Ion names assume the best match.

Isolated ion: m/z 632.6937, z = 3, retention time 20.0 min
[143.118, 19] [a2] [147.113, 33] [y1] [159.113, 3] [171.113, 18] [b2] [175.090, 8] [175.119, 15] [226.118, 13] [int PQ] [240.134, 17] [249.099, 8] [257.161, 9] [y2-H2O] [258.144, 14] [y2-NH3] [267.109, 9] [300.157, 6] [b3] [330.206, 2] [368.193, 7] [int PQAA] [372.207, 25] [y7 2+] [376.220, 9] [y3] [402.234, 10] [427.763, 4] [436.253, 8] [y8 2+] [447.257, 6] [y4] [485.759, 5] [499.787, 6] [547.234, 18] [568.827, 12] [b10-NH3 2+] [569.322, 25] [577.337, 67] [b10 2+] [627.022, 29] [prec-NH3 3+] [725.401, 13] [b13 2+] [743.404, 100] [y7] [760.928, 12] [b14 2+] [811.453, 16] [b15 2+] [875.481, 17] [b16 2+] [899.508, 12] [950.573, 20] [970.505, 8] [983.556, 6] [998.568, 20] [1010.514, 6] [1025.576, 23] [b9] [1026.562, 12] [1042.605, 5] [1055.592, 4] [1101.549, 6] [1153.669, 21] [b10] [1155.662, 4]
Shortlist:
* VAEIRKEAQKPQAATQK - 99%
Chemical formula: C81H142N26O26; Mass error: +0.2 ppm; Bonds covered: 8 of 16; Protein match: SURP and G-patch domain-containing protein 1 (Sugp1, Q8CH02); Organism: Mus musculus

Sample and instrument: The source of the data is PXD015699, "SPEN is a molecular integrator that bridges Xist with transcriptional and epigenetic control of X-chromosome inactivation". The specimen is from Mus musculus. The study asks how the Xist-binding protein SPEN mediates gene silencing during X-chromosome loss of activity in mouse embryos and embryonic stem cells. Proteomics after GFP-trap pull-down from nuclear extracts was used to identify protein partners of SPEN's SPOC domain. Recorded for this sample: material: nuclear extract; extract: GFP-trap immunoprecipitate. The proteins were cleaved with trypsin. The peptide ions were fragmented by HCD; the mass spectrometer was Q Exactive HF-X.